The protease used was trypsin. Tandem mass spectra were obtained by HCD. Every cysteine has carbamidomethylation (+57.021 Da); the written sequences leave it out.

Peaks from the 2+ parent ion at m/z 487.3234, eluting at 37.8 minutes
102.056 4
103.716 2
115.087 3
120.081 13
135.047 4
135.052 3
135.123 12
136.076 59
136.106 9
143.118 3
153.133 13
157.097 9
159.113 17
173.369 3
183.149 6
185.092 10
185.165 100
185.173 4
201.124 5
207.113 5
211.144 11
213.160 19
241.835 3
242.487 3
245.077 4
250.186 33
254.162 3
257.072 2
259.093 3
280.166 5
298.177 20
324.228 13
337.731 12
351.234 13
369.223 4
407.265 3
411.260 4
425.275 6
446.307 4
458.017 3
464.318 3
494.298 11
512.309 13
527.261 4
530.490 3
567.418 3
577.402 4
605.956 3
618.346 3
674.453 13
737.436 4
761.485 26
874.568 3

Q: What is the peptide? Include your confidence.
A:
1. VISPLLTPK[Label:13C(6)] (confidence 0.99)

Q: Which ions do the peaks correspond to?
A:
135.123 y1-H2O
136.106 y1-NH3
153.133 y1
157.097 int. SP-CO
183.149 int. PL-CO
185.092 int. SP
185.165 a2
201.124 int. IS
211.144 int. PL
213.160 b2
250.186 y2
280.166 int. ISP-H2O
298.177 int. ISP
324.228 int. PLL
337.731 y6 2+
351.234 y3
411.260 int. ISPL
425.275 int. PLLT
446.307 y4-H2O
464.318 y4
577.402 y5
674.453 y6
761.485 y7
874.568 y8

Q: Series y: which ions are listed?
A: y1, y2, y3, y4, y5, y6, y7 and y8.

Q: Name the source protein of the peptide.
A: Epidermal growth factor receptor kinase substrate 8-like protein 3 (Eps8l3, Q91WL0), residues 346 to 354.

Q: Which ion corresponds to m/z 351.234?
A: The m/z 351.234 peak is y3, meaning the last 3 residues (TPK), charge 1+.